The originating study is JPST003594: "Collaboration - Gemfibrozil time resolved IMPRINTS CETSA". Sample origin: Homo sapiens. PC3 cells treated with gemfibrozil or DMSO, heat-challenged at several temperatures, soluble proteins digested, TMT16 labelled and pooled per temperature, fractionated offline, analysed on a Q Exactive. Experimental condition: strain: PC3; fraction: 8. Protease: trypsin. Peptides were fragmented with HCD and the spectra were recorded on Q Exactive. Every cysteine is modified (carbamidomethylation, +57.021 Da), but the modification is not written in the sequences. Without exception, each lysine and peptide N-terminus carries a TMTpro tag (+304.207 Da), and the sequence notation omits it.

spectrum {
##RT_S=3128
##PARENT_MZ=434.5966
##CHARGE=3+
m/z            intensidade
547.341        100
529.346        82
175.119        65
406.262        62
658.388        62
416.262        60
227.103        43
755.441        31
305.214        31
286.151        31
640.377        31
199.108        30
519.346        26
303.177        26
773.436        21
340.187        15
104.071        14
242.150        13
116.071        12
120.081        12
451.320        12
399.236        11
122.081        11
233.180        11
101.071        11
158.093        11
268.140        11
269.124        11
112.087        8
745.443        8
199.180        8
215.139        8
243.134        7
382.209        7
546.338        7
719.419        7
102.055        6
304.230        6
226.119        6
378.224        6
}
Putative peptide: ELPELLQR (confidence 99%)
Chemical formula: C52[13C]7H101N13[15N]2O17
Bond coverage: 6 of 7
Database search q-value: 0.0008
Organism: Homo sapiens
Measured neutral mass: 1300.768 Da
Peak annotations: 175.119 y1, 303.177 y2, 416.262 y3, 529.346 y4, 658.388 y5, 755.441 y6, 378.224 y6^2, 547.341 b2, 773.436 b4, 158.093 y1-NH3, 286.151 y2-NH3, 399.236 y3-NH3, 640.377 y5-H2O, 406.262 a1, 519.346 a2, 745.443 a4, 199.108 PE-CO internal, 215.139 EL-CO internal, 227.103 PE internal, 242.150 LQ internal, 243.134 EL internal, 340.187 LPE internal, 101.071 Q immonium, 102.055 E immonium, 112.087 R-NH3 immonium, 305.214 tag ion